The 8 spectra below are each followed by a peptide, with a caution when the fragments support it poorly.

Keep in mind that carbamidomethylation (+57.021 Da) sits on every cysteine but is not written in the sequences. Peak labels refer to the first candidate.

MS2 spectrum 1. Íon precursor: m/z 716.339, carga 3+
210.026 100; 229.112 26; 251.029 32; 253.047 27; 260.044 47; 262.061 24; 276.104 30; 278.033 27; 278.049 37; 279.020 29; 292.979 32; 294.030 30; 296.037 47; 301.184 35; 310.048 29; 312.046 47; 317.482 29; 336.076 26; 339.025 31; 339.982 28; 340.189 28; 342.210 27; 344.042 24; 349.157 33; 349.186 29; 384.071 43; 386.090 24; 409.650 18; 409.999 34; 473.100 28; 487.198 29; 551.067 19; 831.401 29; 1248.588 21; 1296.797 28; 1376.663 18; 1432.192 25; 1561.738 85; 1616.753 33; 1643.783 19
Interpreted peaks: y12 1561.738, b4 487.198, y13-NH3 1643.783
Proposed peptide: [Acetyl]-SDEIVWQVINQSFCSHR
Assignment confidence: low, 55%

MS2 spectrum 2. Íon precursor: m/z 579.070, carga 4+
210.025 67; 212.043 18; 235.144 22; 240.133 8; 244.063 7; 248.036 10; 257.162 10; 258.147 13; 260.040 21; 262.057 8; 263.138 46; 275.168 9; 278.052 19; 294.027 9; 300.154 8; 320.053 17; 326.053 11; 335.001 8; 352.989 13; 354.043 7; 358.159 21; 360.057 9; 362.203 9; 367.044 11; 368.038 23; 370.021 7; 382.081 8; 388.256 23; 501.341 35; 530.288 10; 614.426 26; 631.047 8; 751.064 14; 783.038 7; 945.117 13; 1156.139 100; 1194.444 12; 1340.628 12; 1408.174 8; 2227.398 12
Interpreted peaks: y2 275.168, y3 388.256, y4 501.341, y5 614.426, b2 263.138, b3 362.203, b9^2 530.288, y2-H2O 257.162, y2-NH3 258.147, a2 235.144, VEE internal 358.159
Proposed peptide: VYVEELKPTPEGDLEILLQK
Assignment confidence: high, 90%
Molecular formula: C106H173N23O34
Share of listed intensity explained: 32%
Backbone bonds with an ion: 7 of 19
From protein: Beta-lactoglobulin (LGB, P02754)
Protein's organism: Bos taurus
Order taken from the database: V1-Y2, E4-T9, P10-E15, Q19-K20

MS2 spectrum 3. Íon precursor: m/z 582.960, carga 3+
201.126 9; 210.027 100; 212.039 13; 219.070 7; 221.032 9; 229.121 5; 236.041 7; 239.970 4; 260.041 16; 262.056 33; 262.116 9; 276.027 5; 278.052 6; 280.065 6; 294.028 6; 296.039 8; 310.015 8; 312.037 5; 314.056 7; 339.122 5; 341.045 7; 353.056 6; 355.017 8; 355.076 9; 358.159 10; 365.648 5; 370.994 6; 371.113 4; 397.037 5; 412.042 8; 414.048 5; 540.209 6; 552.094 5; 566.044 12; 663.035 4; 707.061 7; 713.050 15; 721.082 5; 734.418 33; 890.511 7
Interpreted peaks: y6 734.418, y8 890.511, b2 229.121, b3 358.159, a2 201.126
Proposed peptide: DIEAENGGAGVFNVNLK
Assignment confidence: high, 90%
Molecular formula: C75H119N21O27
Share of listed intensity explained: 15%
Backbone bonds with an ion: 4 of 16
From protein: Nucleolar GTP-binding protein 1 (NOG1, Q02892)
Protein's organism: Saccharomyces cerevisiae
Order taken from the database: D1-I2, A4-A9, G10-V11, F12-K17

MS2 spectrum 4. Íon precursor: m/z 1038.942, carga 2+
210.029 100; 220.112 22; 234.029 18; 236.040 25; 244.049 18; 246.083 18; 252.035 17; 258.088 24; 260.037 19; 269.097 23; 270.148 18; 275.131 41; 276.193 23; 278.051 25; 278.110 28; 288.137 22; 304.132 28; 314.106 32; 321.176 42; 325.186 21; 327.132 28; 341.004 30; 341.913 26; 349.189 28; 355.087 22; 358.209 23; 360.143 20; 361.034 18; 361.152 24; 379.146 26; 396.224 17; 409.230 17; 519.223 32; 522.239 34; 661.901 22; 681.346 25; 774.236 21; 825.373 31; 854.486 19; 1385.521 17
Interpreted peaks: y3 321.176, y8 825.373, a3 275.131
Proposed peptide: NTSNETDGNAFTGSCSISSK
Assignment confidence: low, 60%

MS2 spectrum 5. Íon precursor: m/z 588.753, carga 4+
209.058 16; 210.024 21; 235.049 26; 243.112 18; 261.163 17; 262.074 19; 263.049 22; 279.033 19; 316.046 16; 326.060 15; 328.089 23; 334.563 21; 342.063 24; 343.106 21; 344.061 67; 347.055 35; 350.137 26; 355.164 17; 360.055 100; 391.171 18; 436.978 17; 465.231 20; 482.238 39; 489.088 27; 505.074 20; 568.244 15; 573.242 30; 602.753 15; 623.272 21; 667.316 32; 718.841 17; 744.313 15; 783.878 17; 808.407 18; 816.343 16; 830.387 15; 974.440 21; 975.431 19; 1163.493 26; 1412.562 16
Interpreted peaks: y4 482.238, y6 667.316, y7 830.387, y9 974.440, b12 1163.493, b12-H2O^2 573.242
Proposed peptide: QSSYGQHGSGSSQSSGYGQYGSR
Assignment confidence: low, 60%

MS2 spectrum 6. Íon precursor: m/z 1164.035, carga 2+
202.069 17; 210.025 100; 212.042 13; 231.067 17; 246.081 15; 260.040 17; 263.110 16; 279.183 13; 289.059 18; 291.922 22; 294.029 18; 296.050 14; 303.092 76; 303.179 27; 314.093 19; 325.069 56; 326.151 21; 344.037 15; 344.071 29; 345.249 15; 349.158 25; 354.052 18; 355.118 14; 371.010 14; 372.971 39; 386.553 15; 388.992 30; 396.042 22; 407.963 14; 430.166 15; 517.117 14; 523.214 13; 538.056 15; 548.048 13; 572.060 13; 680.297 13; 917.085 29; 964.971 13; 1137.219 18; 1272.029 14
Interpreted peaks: y3 303.179, y6 680.297, b3-H2O 314.093
Proposed peptide: DSEINADGVMFQNIIFDDGAR
Assignment confidence: low, 60%

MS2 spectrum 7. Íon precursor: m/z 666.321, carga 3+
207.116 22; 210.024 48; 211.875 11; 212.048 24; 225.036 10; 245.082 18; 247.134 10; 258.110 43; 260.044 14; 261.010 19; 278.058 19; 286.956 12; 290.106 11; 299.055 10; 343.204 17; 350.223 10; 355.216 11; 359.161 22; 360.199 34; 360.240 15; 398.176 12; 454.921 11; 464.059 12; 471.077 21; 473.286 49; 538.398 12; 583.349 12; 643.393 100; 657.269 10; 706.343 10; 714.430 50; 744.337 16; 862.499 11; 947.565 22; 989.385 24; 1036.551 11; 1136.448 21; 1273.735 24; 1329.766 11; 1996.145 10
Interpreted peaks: y3 360.199, y4 473.286, y6 643.393, y7 714.430, b8 989.385, b9 1136.448
Proposed peptide: WSDDQIDEFFAGLLGQR
Assignment confidence: high, 90%
Molecular formula: C90H129N23O29
Share of listed intensity explained: 33%
Backbone bonds with an ion: 6 of 16
From protein: Protein BFR2 (BFR2, Q06631)
Protein's organism: Saccharomyces cerevisiae
Order taken from the database: W1-E8, G12-L13, G15-R17

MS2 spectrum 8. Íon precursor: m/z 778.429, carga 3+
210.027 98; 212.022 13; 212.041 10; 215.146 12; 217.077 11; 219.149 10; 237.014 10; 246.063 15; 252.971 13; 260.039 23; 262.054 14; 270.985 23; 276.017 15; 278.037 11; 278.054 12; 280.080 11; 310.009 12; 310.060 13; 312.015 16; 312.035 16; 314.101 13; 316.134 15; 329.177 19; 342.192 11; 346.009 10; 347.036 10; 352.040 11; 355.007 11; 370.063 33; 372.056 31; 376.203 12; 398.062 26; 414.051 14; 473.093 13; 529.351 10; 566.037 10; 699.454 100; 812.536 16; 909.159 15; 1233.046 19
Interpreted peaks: y5 529.351, y7 699.454, y8 812.536
Proposed peptide: SVHQILDGLNTDDLLGIVVVGR
Assignment confidence: low, 60%

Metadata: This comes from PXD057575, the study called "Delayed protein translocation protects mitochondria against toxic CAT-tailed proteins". Sample origin: Saccharomyces cerevisiae. GFP-Trap magnetic bead immunoprecipitation of NS-mtGFP from yeast lysates, two-step on-bead trypsin digest, C18 stage tips; nano-LC (Acclaim PepMap C18, 50 cm, 360 min gradient) on Impact II Q-TOF, data-dependent MS/MS. enzyme=trypsin. The instrument used was impact II. Fragment peaks have been charge-reduced to 1+ wherever their charge could be determined.